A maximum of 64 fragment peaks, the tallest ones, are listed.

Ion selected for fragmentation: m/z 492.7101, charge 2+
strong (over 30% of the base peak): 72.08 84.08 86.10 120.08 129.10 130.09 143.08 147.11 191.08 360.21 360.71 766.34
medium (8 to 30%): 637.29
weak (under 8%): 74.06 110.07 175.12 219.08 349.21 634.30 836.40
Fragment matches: 74.06 = T immonium, 175.12 = y1, 191.08 = a2, 219.08 = b2, 637.29 = y5, 766.34 = y6
Top candidate: SMEEMTTR
Match confidence: 0.90
Other contenders: nothing close
Formula: C37H65N11O16S2; Calculated monoisotopic mass: 983.4052 Da; Mass error: +0.4 ppm; Share of listed intensity explained: 16%; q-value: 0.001; Protein: Cytochrome c-type biogenesis protein (cycH, A0A140FWM3); Protein positions: 131-138; Measured neutral mass: 983.406 Da

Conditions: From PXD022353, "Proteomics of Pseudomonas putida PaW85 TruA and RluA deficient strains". The sample originates from Pseudomonas putida KT2440. The sample: strain: PaW85 (KT2440 isogenic); material: whole cells; genotype: wild type; medium: M9 glucose + casamino acids; time: mid-log phase. The digest was prepared with trypsin. The mass spectrometer used for acquisition was LTQ Orbitrap XL.